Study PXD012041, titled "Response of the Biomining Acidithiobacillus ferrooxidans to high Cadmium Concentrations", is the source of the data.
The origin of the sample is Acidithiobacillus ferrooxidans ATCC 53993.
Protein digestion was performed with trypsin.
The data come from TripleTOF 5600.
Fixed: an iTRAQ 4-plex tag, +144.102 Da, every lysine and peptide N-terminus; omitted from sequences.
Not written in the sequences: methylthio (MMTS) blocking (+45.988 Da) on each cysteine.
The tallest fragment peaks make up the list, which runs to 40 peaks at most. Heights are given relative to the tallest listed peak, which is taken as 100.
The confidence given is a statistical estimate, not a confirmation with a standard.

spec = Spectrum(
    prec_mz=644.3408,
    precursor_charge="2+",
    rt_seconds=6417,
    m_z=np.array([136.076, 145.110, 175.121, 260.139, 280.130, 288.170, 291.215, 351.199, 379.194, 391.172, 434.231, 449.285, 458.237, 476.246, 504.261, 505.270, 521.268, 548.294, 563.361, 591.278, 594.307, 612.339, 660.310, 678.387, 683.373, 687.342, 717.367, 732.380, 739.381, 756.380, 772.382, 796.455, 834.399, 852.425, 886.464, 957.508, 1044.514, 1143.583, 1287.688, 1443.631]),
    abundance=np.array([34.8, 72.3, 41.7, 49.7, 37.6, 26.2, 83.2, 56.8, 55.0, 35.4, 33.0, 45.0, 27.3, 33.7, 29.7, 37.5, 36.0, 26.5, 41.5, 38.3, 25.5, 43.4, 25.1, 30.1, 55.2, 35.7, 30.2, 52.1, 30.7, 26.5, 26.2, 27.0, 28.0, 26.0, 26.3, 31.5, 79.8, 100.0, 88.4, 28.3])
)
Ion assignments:
175.121 y(1)+ +R
739.381 y(6)+
886.464 y(7)+ +F
1044.514 y(9)+ +GT
594.307 y(5)-NH3+
1287.688 precursor+
145.110 intact tag
Interpretation: VGTFQFFAAR (fairly high, 90%)
Calculated monoisotopic mass: 1286.6893 Da; Error: -17.3 ppm; Share of listed intensity explained: 22%; Bond coverage: 4 of 9; Taxon: Acidithiobacillus ferrooxidans; Order taken from the database: G2-T3, Q5-A9